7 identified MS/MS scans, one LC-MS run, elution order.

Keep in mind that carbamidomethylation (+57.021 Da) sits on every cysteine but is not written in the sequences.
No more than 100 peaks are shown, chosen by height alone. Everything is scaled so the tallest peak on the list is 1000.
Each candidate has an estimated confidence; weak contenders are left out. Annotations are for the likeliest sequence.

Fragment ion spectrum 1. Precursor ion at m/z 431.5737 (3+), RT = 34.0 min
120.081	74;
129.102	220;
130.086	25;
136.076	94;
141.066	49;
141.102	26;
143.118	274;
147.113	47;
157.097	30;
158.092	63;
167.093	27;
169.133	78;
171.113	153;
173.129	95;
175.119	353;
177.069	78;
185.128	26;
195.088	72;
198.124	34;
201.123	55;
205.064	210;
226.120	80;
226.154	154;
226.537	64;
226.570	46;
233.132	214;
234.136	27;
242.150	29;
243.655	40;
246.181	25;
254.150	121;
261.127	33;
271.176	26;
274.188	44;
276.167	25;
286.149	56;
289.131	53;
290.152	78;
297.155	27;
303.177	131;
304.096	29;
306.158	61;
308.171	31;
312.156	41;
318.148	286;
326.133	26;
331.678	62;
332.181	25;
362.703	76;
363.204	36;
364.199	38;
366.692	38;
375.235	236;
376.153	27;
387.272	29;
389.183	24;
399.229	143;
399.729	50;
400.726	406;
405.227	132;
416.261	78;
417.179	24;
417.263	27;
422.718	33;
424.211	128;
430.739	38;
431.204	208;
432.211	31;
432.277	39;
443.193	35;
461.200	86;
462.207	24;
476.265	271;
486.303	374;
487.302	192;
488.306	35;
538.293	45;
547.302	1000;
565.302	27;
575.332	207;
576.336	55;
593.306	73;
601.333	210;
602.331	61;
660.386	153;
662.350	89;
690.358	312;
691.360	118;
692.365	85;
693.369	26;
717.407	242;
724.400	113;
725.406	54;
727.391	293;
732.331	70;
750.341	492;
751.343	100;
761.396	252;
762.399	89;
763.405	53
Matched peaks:
175.119  y1
303.177  y2
416.261  y3
601.333  y5
157.097  b2
593.306  b6
297.155  b6++
158.092  y1-NH3
286.149  y2-NH3
399.229  y3-NH3
129.102  a2
417.263  y3 M+1
Ranked matches:
* GVGHLEVNAIQR, 90%
Modified residues: none | Calculated mass: 1291.6997 Da | Mass error: -0.3 ppm | Explained intensity: 13% | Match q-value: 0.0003 | Source protein: Glycosyltransferase (Ferpe_0502, H9UAU7) | Taxon: Fervidobacterium pennivorans | Measured neutral mass: 1291.699 Da

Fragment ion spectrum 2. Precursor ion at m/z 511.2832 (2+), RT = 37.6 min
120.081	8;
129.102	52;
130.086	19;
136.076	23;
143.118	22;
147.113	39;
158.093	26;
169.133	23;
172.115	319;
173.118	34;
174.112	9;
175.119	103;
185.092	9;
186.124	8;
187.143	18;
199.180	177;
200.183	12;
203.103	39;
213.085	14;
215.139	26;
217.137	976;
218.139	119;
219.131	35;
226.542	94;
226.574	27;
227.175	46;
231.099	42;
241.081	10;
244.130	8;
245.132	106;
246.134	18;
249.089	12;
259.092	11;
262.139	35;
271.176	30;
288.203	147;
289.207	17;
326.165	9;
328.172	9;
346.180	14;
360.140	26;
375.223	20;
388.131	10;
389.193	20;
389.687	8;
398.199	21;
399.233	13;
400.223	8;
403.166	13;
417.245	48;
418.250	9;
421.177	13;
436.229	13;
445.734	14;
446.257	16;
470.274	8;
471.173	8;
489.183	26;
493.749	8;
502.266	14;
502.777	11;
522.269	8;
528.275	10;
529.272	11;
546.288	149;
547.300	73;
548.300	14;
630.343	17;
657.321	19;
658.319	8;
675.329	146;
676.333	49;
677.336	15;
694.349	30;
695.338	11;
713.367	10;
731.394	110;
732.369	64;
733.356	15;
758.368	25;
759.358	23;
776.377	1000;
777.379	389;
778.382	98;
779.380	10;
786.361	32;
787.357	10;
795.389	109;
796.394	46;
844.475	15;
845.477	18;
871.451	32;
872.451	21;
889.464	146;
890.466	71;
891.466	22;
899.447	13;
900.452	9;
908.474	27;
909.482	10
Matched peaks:
147.113  y1
262.139  y2
375.223  y3
446.257  y4
694.349  y6
795.389  y7
398.199  y7++
908.474  y8
227.175  b2
129.102  y1-H2O
130.086  y1-NH3
244.130  y2-H2O
630.343  y6-CH4SO
731.394  y7-CH4SO
389.193  y7-H2O++
389.687  y7-NH3++
844.475  y8-CH4SO
445.734  y8-H2O++
199.180  a2
200.183  a2 M+1
796.394  y7 M+1
909.482  y8 M+1
Ranked matches:
* LLTM[Oxidation]TALDK, 90%
Modified residues: oxidation on M4 | Calculated mass: 1020.5525 Da | Mass error: -0.7 ppm | Explained intensity: 14% | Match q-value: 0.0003 | Source protein: Anti-sigma factor antagonist (Ferpe_0995, H9UC61) | Taxon: Fervidobacterium pennivorans | Measured neutral mass: 1020.552 Da
Looks chimeric with: MITEEELR [z=2] - y1 175.119, b2 245.132, y2 288.203, b3 346.180, y3 417.245, y4 546.288, y5 675.329, y6 776.377, y7 889.464

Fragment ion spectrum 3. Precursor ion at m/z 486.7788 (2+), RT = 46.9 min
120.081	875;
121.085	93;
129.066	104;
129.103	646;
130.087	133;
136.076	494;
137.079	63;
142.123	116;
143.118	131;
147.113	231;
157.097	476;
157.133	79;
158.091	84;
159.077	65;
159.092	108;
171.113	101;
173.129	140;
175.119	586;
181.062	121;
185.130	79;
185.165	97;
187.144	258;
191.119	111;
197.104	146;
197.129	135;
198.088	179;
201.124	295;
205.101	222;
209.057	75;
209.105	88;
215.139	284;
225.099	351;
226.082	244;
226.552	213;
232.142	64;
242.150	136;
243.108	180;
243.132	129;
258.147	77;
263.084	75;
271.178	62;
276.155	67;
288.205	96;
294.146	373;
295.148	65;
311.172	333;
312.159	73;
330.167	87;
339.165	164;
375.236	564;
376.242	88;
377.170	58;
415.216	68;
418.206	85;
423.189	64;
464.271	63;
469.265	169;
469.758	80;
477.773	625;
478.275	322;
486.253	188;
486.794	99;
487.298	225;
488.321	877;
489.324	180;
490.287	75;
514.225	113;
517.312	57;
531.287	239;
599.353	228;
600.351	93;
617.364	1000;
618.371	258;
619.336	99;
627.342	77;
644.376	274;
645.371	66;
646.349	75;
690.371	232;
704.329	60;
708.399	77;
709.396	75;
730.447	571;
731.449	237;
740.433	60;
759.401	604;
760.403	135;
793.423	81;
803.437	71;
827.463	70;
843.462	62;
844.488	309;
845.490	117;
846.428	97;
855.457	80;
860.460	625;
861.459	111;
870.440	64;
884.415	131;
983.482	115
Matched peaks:
175.119  y1
288.205  y2
375.236  y3
617.364  y5
730.447  y6
844.488  y7
243.108  b2
158.091  y1-NH3
271.178  y2-NH3
599.353  y5-H2O
827.463  y7-NH3
225.099  b2-H2O
226.082  b2-NH3
339.165  b3-NH3
477.773  p-H2O++
376.242  y3 M+1
478.275  p-H2O++ M+1
600.351  y5-H2O M+1
618.371  y5 M+1
731.449  y6 M+1
845.490  y7 M+1
Ranked matches:
* QNIELSIR, 99%
Modified residues: none | Calculated mass: 971.5400 Da | Mass error: +3.1 ppm | Explained intensity: 32% | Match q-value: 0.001 | Source protein: Metal-dependent peptidase (Ferpe_0457, H9UAQ3) | Taxon: Fervidobacterium pennivorans | Measured neutral mass: 971.543 Da
Looks chimeric with: LTDILNER [z=2] - b2 215.139, b3 330.167, y3 418.206, y4 531.287, y5 644.376, y6 759.401

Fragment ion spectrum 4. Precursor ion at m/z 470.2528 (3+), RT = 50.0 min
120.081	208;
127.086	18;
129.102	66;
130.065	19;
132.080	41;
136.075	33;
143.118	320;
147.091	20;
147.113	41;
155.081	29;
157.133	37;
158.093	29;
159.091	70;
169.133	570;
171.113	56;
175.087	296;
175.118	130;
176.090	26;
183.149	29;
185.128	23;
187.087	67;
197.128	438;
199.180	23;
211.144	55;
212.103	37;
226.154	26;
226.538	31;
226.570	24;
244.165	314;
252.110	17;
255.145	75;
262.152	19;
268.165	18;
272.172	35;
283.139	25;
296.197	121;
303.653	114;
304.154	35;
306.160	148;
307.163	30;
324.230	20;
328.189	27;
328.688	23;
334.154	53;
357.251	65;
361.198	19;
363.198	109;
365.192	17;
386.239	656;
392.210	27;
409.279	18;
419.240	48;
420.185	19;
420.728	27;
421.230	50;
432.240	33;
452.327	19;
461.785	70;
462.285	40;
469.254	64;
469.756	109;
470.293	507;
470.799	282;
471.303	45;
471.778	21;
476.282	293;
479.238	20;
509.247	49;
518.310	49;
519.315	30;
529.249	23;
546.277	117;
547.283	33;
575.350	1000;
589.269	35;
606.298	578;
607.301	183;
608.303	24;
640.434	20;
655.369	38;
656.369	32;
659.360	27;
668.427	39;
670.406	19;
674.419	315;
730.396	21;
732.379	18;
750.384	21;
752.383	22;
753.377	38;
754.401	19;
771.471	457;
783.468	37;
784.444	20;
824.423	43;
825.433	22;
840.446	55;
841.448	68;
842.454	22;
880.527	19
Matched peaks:
175.118  y1
361.198  y2
432.240  y3
546.277  y4
659.360  y5
730.396  y6
365.192  b3
479.238  b4
750.384  b7
158.093  y1-NH3
529.249  y4-NH3
732.379  b7-H2O
159.091  immonium W
547.283  y4 M+1
Ranked matches:
* INHNLSALNAWR, 90%
Modified residues: none | Calculated mass: 1407.7371 Da | Mass error: -0.4 ppm | Explained intensity: 6% | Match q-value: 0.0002 | Source protein: Flagellin (Ferpe_1852, H9UEF9) | Taxon: Fervidobacterium pennivorans | Measured neutral mass: 1407.737 Da

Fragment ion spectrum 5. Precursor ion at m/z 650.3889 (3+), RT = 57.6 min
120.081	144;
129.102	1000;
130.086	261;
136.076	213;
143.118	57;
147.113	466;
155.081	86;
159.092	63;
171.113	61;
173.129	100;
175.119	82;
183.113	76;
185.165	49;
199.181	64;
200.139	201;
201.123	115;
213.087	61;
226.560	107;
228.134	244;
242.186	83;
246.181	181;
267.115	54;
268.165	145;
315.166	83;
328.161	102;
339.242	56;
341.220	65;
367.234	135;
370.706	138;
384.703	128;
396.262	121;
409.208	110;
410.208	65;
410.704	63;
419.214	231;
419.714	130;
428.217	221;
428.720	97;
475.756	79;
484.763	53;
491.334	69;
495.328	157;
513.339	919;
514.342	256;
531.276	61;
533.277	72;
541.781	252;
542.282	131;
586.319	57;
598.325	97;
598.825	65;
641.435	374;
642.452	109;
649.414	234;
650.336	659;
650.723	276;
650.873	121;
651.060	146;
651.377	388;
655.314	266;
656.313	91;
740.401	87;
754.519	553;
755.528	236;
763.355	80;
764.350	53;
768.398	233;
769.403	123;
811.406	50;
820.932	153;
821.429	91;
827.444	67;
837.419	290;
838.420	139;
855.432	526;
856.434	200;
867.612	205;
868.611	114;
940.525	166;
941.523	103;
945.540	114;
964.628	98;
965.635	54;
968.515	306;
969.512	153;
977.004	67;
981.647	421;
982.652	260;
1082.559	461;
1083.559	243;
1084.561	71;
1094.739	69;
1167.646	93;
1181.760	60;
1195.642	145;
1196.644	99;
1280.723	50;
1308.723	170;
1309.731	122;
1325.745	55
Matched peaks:
147.113  y1
246.181  y2
513.339  y5
641.435  y6
754.519  y7
981.647  y9
1094.739  y10
1181.760  y11
655.314  b6
328.161  b6++
768.398  b7
384.703  b7++
855.432  b8
428.217  b8++
968.515  b9
484.763  b9++
1082.559  b10
541.781  b10++
1195.642  b11
598.325  b11++
1308.723  b12
129.102  y1-H2O
130.086  y1-NH3
964.628  y9-NH3
837.419  b8-H2O
419.214  b8-H2O++
475.756  b9-H2O++
171.113  a2
740.401  a7
940.525  a9
1167.646  a11
1280.723  a12
155.081  PG internal
173.129  IS-CO internal
183.113  IS-H2O internal
200.139  IN-CO internal
201.123  IS internal
213.087  PD internal
228.134  IN internal
242.186  IK internal
268.165  PGI internal
315.166  SIN internal
341.220  INI internal
367.234  PGIV internal
396.262  IKPG internal
419.714  b8-H2O++ M+1
428.720  b8++ M+1
514.342  y5 M+1
542.282  b10++ M+1
598.825  b11++ M+1
656.313  b6 M+1
755.528  y7 M+1
769.403  b7 M+1
838.420  b8-H2O M+1
856.434  b8 M+1
941.523  a9 M+1
965.635  y9-NH3 M+1
969.512  b9 M+1
982.652  y9 M+1
1083.559  b10 M+1
1084.561  b10 M+2
1196.644  b11 M+1
1309.731  b12 M+1
Ranked matches:
* TPDRGQISINIIKPGIVK, 99%
Modified residues: none | Calculated mass: 1948.1469 Da | Mass error: -1.1 ppm | Explained intensity: 73% | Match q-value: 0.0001 | Source protein: WxcM-like protein,NAD dependent epimerase/dehydratase family protein (Ferpe_0105, H9U9S4) | Taxon: Fervidobacterium pennivorans | Measured neutral mass: 1948.145 Da

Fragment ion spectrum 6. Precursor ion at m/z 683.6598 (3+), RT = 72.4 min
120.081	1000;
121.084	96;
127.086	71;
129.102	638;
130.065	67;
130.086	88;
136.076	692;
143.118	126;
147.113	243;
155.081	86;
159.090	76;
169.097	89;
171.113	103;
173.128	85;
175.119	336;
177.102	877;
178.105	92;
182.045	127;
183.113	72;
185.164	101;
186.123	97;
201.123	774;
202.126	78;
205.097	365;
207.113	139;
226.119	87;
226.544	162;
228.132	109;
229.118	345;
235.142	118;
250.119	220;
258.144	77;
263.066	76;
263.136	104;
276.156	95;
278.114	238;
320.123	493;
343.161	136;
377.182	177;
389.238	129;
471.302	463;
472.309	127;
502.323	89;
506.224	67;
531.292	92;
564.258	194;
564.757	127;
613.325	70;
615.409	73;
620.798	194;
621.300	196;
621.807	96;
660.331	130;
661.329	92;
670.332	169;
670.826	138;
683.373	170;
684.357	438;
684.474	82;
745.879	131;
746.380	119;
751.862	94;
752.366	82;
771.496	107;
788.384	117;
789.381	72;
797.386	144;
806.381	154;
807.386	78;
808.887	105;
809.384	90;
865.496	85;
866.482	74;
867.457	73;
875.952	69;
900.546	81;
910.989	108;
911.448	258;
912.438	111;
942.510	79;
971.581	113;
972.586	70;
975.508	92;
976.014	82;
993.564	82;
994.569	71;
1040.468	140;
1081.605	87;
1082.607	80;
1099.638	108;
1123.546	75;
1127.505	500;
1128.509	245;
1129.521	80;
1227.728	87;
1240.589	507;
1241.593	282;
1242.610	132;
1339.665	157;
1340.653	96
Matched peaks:
175.119  y1
531.292  y4
660.331  y5
797.386  y6
1040.468  y8
1127.505  y9
564.258  y9++
1240.589  y10
620.798  y10++
1339.665  y11
670.332  y11++
751.862  y12++
808.887  y13++
205.097  b2
320.123  b3
177.102  a2
173.128  LS-CO internal
183.113  LS-H2O internal
201.123  LS internal
228.132  IN internal
229.118  DI internal
250.119  NY-CO internal
278.114  NY internal
343.161  DIN internal
377.182  NYV internal
506.224  DINY internal
120.081  immonium F
136.076  immonium Y
121.084  immonium F M+1
178.105  a2 M+1
202.126  LS internal M+1
564.757  y9++ M+1
621.300  y10++ M+1
621.807  y10++ M+2
661.329  y5 M+1
752.366  y12++ M+1
809.384  y13++ M+1
1128.509  y9 M+1
1129.521  y9 M+2
1241.593  y10 M+1
Ranked matches:
* GFDINYVLSENHENIER, 99%
Modified residues: none | Calculated mass: 2047.9599 Da | Mass error: -1.2 ppm | Explained intensity: 57% | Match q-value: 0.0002 | Source protein: Aldose 1-epimerase (Ferpe_1907, H9UEL3) | Taxon: Fervidobacterium pennivorans | Measured neutral mass: 2047.958 Da

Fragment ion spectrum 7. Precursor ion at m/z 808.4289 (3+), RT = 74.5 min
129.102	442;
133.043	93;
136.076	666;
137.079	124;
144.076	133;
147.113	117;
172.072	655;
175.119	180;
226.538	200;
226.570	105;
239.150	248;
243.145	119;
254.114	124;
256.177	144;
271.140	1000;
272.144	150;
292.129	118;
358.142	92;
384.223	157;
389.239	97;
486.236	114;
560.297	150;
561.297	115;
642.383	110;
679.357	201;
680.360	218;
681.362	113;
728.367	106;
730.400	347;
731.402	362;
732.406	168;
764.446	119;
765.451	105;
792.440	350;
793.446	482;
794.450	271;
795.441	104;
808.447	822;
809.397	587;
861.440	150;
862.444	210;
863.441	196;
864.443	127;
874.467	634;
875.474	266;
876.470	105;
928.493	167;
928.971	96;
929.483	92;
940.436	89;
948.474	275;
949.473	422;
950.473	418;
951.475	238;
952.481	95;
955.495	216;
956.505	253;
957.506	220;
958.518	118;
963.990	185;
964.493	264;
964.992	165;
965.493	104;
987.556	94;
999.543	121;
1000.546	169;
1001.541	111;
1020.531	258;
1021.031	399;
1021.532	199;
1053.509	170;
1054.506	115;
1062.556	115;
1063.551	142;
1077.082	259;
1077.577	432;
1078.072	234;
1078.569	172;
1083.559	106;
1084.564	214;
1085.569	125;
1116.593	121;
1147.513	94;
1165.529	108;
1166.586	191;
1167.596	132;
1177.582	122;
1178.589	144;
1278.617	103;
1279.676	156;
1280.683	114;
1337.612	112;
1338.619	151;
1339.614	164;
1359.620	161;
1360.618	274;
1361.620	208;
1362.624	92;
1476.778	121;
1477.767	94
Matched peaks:
147.113  y1
389.239  y3
874.467  y7
987.556  y8
1116.593  y9
1476.778  y12
963.990  y17++
1020.531  y18++
1077.082  y19++
172.072  b2
271.140  b3
384.223  b4
129.102  y1-H2O
862.444  y15-H2O++
254.114  b3-NH3
792.440  b9-H2O
144.076  a2
243.145  a3
358.142  PME internal
486.236  PMEK internal
728.367  PMEKLE internal
272.144  b3 M+1
875.474  y7 M+1
876.470  y7 M+2
964.493  y17++ M+1
964.992  y17++ M+2
965.493  y17++ M+3
1021.031  y18++ M+1
1021.532  y18++ M+2
1077.577  y19++ M+1
1078.072  y19++ M+2
1078.569  y19++ M+3
Ranked matches:
* NGVILANAGHFNVEIPMEKLEK, 99%
Modified residues: none | Calculated mass: 2422.2679 Da | Mass error: -1.2 ppm | Explained intensity: 38% | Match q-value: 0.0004 | Source protein: Adenosylhomocysteinase (Ferpe_0375, H9UAH2) | Taxon: Fervidobacterium pennivorans | Measured neutral mass: 2422.265 Da
Looks chimeric with: VRPYYIYQCDLSMGLTHFR [z=3] - y1 175.119, b2 256.177, y4 560.297, b5 679.357, y6 730.400, y7 861.440, y8 948.474, b8 1083.559

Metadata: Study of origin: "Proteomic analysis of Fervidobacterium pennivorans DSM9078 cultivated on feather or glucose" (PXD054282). Sampled organism(s): Fervidobacterium pennivorans DSM 9078. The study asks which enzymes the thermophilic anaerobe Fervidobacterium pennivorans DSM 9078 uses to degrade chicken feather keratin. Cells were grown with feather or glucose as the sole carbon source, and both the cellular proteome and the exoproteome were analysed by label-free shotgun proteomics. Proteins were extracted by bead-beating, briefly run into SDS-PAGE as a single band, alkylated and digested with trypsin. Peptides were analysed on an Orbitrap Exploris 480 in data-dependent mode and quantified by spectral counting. The peptides come from proteins digested with trypsin. Spectrometer: Orbitrap Exploris 480.